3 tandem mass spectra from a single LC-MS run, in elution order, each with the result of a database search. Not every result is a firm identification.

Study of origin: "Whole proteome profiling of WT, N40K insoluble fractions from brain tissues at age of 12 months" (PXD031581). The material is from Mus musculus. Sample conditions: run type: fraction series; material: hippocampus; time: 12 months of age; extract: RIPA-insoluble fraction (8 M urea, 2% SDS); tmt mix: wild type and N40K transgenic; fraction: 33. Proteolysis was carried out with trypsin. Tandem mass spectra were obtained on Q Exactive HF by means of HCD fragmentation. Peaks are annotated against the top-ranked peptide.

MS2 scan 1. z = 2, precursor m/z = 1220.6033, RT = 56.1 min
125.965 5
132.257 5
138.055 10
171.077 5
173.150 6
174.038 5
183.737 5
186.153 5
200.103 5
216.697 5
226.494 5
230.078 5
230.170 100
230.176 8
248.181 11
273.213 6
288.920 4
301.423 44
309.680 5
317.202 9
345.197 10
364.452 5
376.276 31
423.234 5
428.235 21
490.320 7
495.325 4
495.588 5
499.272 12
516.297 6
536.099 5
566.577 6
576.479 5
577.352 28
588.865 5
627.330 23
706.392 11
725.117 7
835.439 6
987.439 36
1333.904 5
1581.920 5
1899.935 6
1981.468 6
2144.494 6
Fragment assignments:
y1 +K[TMT6plex] 376.276
y2 +N 490.320
y3 +S 577.352
y4 +E 706.392
y5 +E 835.439
b1 +[TMT6plex]-D 345.197
b7-CH4SO 987.439
a1 317.202
intact tag 230.170
Plausible peptides:
1) [TMT6plex]-DMAQM[Oxidation]NDLQAQIEESNK[TMT6plex] as its M+1 isotope - 55%
2) [TMT6plex]-DM[Oxidation]AQMNDLQAQIEESNK[TMT6plex] as its M+1 isotope - 35%
The fragments leave the site open.
Precursor neutral mass: 2439.192 Da (M+1 peak)

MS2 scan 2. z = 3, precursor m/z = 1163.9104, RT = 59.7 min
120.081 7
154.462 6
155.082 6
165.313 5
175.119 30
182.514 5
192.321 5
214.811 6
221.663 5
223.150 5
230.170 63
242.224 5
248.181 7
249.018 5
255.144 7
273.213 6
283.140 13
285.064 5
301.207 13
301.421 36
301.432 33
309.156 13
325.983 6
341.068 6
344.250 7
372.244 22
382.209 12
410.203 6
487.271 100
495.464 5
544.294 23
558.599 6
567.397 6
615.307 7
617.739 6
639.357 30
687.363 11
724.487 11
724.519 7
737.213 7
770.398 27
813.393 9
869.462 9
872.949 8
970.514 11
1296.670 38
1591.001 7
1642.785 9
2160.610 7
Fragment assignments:
y1 +R 175.119
y6 687.363
b1 +[TMT6plex]-A 301.207
b2 +A 372.244
b3 +D 487.271
b4 +G 544.294
b7 +PGD 813.393
y7-CH4SO 770.398
y8-CH4SO 869.462
y9-CH4SO 970.514
y12-CH4SO 1296.670
a1 273.213
a2 344.250
internal-PGQ 283.140
internal-PGQV 382.209
imm. F 120.081
intact tag 230.170
Plausible peptides:
1) [TMT6plex]-AADGPGDRFIIGESQAGEQPTQTVM[Oxidation]PGQVMR as its M+1 isotope - 40%
2) [TMT6plex]-AADGPGDRFIIGESQAGEQP[Oxidation]TQTVMPGQVMR as its M+1 isotope - 5%
3) [TMT6plex]-AADGPGDRFIIGESQAGEQPTQTVMP[Oxidation]GQVMR as its M+1 isotope - 5%
The fragments leave the site open.
Precursor neutral mass: 3488.709 Da (M+1 peak)

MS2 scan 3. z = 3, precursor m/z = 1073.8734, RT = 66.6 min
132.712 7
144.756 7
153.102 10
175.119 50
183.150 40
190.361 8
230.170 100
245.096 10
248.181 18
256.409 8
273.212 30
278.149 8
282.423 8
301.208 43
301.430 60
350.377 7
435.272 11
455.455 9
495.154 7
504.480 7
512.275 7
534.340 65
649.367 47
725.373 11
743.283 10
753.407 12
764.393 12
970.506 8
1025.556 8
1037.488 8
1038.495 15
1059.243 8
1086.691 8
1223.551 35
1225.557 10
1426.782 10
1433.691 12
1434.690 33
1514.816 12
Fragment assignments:
y1 +R 175.119
y3 +FL 435.272
y4 +V 534.340
y5 +D 649.367
y6 +D 764.393
y9 +SGE 1037.488
y11 +GE 1223.551
y13 +PL 1433.691
b1 +[TMT6plex]-A 301.208
b8 1025.556
b5-NH3 753.407
a1 273.212
internal-PM[Oxidation] 245.096
intact tag 230.170
y9 13C 1038.495
y13 13C 1434.690
Plausible peptides:
1) [TMT6plex]-APSERPGTSAGTLSPM[Oxidation]PLGESGEDDVFLR as its M+1 isotope - 45%
2) [TMT6plex]-APSERP[Oxidation]GTSAGTLSPMPLGESGEDDVFLR as its M+1 isotope - 30%
3) [TMT6plex]-APSERPGTSAGTLSP[Oxidation]MPLGESGEDDVFLR as its M+1 isotope - 10%
The fragments leave the site open.
Precursor neutral mass: 3218.598 Da (M+1 peak)